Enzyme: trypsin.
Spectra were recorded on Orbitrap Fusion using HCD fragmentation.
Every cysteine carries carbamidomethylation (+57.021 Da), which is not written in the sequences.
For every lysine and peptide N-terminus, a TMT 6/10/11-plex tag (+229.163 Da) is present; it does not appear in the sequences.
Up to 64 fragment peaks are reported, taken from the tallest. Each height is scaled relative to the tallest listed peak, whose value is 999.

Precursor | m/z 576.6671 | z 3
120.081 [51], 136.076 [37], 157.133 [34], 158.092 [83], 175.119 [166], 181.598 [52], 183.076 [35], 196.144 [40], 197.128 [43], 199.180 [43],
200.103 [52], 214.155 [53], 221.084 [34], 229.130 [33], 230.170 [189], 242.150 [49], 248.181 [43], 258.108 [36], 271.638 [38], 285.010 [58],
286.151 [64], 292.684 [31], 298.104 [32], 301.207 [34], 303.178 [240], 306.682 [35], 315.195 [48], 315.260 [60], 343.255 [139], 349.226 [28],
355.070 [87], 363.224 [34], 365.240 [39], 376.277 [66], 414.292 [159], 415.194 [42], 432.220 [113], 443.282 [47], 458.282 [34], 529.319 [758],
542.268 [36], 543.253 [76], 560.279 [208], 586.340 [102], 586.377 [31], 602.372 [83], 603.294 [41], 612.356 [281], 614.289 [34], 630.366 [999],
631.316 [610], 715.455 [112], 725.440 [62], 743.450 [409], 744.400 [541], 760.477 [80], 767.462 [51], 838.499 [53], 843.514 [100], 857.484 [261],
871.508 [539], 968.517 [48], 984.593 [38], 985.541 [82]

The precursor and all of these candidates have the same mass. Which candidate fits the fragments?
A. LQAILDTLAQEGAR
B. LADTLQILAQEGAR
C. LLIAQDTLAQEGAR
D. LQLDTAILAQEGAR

Answer: B, LADTLQILAQEGAR.

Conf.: confident
Peak labels:
* 158.092 = y1-NH3
* 175.119 = y1
* 200.103 = int AQ
* 214.155 = int LQ-CO
* 229.130 = y2-NH3
* 230.170 = tag ion
* 242.150 = int LQ
* 258.108 = int QE
* 271.638 = y5-H2O(2+)
* 286.151 = y3-NH3
* 303.178 = y3
* 315.260 = a1
* 343.255 = b1
* 414.292 = b2
* 415.194 = y4-NH3
* 432.220 = y4
* 529.319 = b3
* 542.268 = y5-H2O
* 543.253 = y5-NH3
* 560.279 = y5
* 602.372 = a4
* 612.356 = b4-H2O
* 614.289 = y6-NH3
* 630.366 = b4
* 631.316 = y6
* 715.455 = a5
* 725.440 = b5-H2O
* 743.450 = b5
* 744.400 = y7
* 843.514 = a6
* 857.484 = y8
* 871.508 = b6
* 968.517 = y9-NH3
* 984.593 = b7
* 985.541 = y9